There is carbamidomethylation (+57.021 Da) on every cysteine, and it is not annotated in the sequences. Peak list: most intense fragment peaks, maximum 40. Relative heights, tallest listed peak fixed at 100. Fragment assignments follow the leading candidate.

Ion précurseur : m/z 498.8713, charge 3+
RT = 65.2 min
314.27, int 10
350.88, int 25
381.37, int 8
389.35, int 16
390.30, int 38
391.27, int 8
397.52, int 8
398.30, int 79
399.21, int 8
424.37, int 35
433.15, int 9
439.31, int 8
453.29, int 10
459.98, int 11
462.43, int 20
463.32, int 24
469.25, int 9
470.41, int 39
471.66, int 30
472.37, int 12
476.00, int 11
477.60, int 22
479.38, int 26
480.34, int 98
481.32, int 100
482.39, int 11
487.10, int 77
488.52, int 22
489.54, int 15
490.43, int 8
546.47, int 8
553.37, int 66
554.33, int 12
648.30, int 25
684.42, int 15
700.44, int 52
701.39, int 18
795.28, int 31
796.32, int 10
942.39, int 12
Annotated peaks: 390.30 (y3 +TNR) | 553.37 (y4 +Y) | 700.44 (y5 +F) | 350.88 (y5^2) | 424.37 (y6^2 +M(+15.99)) | 459.98 (y7^2 +A) | 648.30 (b6) | 795.28 (b7 +M(+15.99)) | 398.30 (b7^2) | 942.39 (b8 +F) | 471.66 (b8^2) | 389.35 (b7-H2O^2) | 554.33 (y4 iso1) | 701.39 (y5 iso1) | 796.32 (b7 iso1)
Candidate sequences:
#1 EM(+15.99)NDAAM(+15.99)FYTNR (prob. 0.99)
Chemical formula: C61H91N17O23S2
Calculated monoisotopic mass: 1493.5915 Da
Error: +0.4 ppm
Bond coverage: 5 of 11
Source protein: Adenylyl cyclase-associated protein 1 (CAP1, Q01518)
Residues: 156-167
Measured neutral mass: 1493.592 Da
Order not fixed by the main ion series: E1-A5, T10-R12

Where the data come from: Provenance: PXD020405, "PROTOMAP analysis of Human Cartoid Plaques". Sample source (organism): Homo sapiens. Sample conditions: material: carotid atherosclerotic plaque tissue; clinical group: carotid atherosclerosis; method: SDS-PAGE in-gel tryptic digest, label-free LC-MS/MS; fraction: gel band 10. Digestion: trypsin. Acquired with CID fragmentation. Low-resolution MS/MS; allow 0.5 m/z on fragment masses.